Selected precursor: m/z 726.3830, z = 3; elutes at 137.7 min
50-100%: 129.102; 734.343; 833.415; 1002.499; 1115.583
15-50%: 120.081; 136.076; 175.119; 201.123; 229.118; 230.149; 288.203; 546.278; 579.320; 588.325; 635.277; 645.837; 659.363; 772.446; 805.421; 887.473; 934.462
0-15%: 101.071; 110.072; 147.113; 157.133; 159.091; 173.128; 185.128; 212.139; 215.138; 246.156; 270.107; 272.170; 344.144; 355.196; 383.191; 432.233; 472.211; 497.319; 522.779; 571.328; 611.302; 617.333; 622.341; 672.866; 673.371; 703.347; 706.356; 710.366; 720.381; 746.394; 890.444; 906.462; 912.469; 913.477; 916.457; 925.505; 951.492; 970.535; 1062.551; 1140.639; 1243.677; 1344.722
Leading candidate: S[Formyl]RAEYVVTKLDDLINWAR
Match confidence: 0.45
Alternative assignments: [Formyl]-SRAEYVVTKLDDLINWAR, 0.25
Too few site-determining ions to place the modification firmly.
Fragment assignments (first sequence):
175.119	y1
246.156	y2
432.233	y3
546.278	y4
659.363	y5
772.446	y6
887.473	y7
1002.499	y8
1115.583	y9
1243.677	y10
622.341	y10^2+
1344.722	y11
672.866	y11^2+
472.211	b4
635.277	b5
734.343	b6
833.415	b7
934.462	b8
1062.551	b9
588.325	b10^2+
645.837	b11^2+
703.347	b12^2+
916.457	b8-H2O
522.779	b9-H2O^2+
579.320	b10-H2O^2+
706.356	a6
805.421	a7
906.462	a8
720.381	parent-H2O^3+
173.128	internal VT-CO
201.123	internal VT
212.139	internal TK-H2O
229.118	internal LD
230.149	internal TK
344.144	internal LDD
136.076	Y immonium
159.091	W immonium
673.371	y11^2+ isotope

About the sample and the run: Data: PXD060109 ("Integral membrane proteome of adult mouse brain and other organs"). Biological source: Mus musculus. Sample conditions: genotype: wild type; material: skeletal muscle; extract: integral membrane fraction (carbonate-extracted); time: adult. The proteins underwent trypsin digestion.